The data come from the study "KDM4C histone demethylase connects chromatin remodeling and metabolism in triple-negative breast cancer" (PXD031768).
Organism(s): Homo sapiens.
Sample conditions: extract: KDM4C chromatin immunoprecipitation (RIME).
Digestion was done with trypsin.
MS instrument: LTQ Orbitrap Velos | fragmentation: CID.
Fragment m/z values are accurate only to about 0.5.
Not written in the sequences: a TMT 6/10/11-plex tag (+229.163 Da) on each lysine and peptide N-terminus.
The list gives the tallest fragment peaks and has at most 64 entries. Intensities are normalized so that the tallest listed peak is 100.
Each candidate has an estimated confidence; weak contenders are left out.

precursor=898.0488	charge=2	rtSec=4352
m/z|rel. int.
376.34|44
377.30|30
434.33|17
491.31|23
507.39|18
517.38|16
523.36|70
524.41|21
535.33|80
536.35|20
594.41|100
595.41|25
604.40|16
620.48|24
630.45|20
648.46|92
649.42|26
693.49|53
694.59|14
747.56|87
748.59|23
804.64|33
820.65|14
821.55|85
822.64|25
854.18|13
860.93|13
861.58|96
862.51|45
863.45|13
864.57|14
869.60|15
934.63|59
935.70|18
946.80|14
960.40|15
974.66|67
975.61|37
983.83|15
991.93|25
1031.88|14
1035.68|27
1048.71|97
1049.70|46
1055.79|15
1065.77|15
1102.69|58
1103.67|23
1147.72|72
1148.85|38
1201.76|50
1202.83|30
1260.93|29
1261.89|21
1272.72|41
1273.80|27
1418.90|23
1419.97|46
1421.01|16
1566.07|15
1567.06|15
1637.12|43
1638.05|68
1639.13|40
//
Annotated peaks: y1 (376.34), b2 (434.33), a3 (507.39), b3-18 (517.38), y2 (523.36), y2 iso1 (524.41), b3 (535.33), b3 iso1 (536.35), y3 (594.41), y3 iso1 (595.41), a4 (620.48), b4-18 (630.45), b4 (648.46), b4 iso1 (649.42), y4 (693.49), y4 iso1 (694.59), b5 (747.56), b5 iso1 (748.59), y5 (821.55), y5 iso1 (822.64), b6 (861.58), b6 iso1 (862.51), y6 (934.63), y6 iso1 (935.70), b7 (974.66), b7 iso1 (975.61), y7 (1048.71), y7 iso1 (1049.70), b8 (1102.69), b8 iso1 (1103.67), y8 (1147.72), y8 iso1 (1148.85), b9 (1201.76), b9 iso1 (1202.83), y9 (1260.93), y9 iso1 (1261.89), b10 (1272.72), b10 iso1 (1273.80), y11 (1418.90), b11 (1419.97), b11 iso1 (1421.01)
Top candidate: FGTIVNIQVAFK
Conf.: confident
Other possibilities: none
Molecular formula: C80[13C]8H141N17[15N]2O20; Theoretical neutral mass: 1794.0809 Da; Share of listed intensity explained: 78%; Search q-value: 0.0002; From protein: RNA-binding protein 27 (RBM27, Q9P2N5); Protein's organism: Homo sapiens; Precursor neutral mass: 1794.083 Da; Order not shown by the fragments: none